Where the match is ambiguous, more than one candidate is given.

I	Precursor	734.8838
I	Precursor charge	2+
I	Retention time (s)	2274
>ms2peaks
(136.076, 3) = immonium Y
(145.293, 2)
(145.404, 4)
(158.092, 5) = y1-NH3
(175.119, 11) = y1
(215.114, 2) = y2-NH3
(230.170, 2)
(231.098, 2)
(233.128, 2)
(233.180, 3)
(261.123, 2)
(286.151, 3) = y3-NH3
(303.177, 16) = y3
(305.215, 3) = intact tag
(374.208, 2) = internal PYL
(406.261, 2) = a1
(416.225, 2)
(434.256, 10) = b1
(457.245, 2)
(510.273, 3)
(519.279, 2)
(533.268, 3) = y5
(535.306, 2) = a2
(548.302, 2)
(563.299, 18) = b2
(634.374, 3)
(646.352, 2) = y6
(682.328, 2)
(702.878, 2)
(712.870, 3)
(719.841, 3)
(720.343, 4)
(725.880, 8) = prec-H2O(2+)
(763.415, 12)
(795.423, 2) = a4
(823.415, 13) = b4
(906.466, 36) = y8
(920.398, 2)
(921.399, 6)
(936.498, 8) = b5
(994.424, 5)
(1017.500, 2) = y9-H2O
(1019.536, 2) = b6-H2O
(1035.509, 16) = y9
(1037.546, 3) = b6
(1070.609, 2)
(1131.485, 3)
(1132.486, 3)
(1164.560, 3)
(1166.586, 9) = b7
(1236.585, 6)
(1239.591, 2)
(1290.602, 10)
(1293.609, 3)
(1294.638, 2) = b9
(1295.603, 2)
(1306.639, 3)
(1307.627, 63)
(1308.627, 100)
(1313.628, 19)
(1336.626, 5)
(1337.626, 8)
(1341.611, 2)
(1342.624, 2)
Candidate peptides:
1. [TMTpro]-EEPYLTEAGR, probability 99%
PTMs: a TMTpro tag on the N-terminus | Calculated mass: 1467.7530 Da | Mass error: +0.0 ppm | Intensity explained: 37% | Backbone bonds with an ion: 7 of 9 | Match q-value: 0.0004 | Neutral mass: 1467.753 Da | Residues the ladder does not order: P3-Y4, A8-G9

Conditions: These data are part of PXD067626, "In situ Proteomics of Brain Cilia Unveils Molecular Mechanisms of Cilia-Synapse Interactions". Origin (species): Mus musculus. Conditions of this sample: extract: streptavidin-enriched biotinylated proteins; fraction: fraction 1. The digestion used trypsin. Precursors were fragmented using HCD.